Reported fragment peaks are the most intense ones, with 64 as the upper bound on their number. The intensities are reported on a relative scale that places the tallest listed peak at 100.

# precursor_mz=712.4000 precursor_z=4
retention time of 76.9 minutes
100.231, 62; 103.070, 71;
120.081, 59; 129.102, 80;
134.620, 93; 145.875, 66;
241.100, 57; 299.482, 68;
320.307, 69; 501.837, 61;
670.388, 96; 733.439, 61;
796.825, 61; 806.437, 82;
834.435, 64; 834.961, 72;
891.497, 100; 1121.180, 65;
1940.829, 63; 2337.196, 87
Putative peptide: no confident match

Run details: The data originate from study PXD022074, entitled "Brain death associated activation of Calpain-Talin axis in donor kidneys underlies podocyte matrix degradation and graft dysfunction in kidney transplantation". Sample source (organism): Homo sapiens. Sample details: run type: fraction series; material: kidney cortex biopsy, pooled; fraction: gel slice 10. Enzyme: trypsin. MS instrument: Q Exactive HF.